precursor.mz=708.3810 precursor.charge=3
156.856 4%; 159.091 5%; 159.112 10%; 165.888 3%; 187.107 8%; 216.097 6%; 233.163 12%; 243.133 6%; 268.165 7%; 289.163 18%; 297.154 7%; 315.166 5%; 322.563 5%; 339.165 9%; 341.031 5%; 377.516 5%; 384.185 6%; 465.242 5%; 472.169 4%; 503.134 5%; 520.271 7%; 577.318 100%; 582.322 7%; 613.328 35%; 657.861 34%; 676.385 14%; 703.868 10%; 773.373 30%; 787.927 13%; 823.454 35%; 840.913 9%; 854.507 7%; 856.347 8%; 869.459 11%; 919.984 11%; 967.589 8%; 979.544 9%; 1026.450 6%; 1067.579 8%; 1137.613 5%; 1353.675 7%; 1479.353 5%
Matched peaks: a2 = 159.112, b2 = 187.107, internal-GGT = 216.097, b3-H2O = 268.165, y5^2 = 289.163, internal-VGGT = 315.166, y5 = 577.318, b7-H2O = 582.322, y6 = 676.385, y7 = 823.454, y9 = 979.544, y11 = 1137.613, y13 = 1353.675
Likeliest peptide: VSVGGTVVADTASGVFVPPHAR
Chance of being right: 0.90
Monoisotopic mass: 2122.1171 Da; Explained intensity: 45%; Bonds covered: 7 of 21; Precursor neutral mass: 2122.121 Da; Stretches of unproven order: V1-S2, V3-A9, D10-T11, A12-S13, G14-V15, P18-R22

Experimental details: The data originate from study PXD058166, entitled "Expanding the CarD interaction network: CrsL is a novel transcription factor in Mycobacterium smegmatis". Origin (species): Mycolicibacterium smegmatis. Sample conditions: material: cells; genotype: ApeB-FLAG; treatment: anhydrotetracycline induction; dose: 10 ng/mL anhydrotetracycline; time: stationary phase (24 h); medium: Middlebrook 7H9 with 0.2% glycerol and 0.05% Tween 80; extract: anti-FLAG immunoprecipitation eluate. For digestion, trypsin was used. The spectra come from Orbitrap Fusion Lumos, and fragmentation was by HCD.